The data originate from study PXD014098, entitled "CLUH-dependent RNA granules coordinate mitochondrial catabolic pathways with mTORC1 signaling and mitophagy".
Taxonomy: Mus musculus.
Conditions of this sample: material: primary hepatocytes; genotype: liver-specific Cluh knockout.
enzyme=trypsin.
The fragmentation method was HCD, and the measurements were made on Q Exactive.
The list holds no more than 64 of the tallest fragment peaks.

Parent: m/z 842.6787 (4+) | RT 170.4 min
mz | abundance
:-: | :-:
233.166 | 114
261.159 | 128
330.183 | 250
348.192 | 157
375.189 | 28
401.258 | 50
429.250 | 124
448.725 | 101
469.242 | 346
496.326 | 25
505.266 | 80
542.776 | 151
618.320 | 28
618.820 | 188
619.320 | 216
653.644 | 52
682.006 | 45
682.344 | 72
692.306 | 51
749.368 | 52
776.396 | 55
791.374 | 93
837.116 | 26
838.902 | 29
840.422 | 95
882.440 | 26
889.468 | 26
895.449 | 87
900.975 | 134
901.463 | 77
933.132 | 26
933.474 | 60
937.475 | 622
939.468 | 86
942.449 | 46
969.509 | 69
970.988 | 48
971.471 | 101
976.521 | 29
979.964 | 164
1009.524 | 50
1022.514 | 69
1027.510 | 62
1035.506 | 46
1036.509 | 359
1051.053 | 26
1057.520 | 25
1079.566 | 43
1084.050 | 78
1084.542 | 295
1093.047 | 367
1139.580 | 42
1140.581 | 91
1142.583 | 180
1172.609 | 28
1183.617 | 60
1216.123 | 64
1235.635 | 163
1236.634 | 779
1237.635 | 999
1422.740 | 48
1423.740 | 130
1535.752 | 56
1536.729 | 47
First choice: SGPRDHVFIYFTDHGATGILVFPNDDLHVK (90%)
Modified residues: none; Formula: C155H227N41O44; Mass error: +2.1 ppm; Share of listed intensity explained: 53%; Bond coverage: 10 of 29; Protein: Legumain (Lgmn, O89017); Location: 137-166; Protein's organism: Mus musculus; Precursor neutral mass: 3366.686 Da; Stretches of unproven order: S1-V7, Y10-G18, N24-D26, L27-K30
Peak assignments:
mz,ion
233.17,int FI-CO
261.16,int FI
375.19,b7^2
448.73,b8^2
469.24,y8^2
496.33,y4
505.27,b9^2
542.78,y9^2
653.64,b18^3
692.31,int PNDDLH
749.37,b7
840.42,y7
937.48,y8
942.45,b17-H2O^2
979.96,b18^2
1009.52,b9
1027.51,b19-H2O^2
1036.51,b19^2
1084.05,b20-H2O^2
1084.54,y9
1093.05,b20^2
1142.58,b21^2
1183.62,y10
1216.12,b22^2
1236.63,y22^2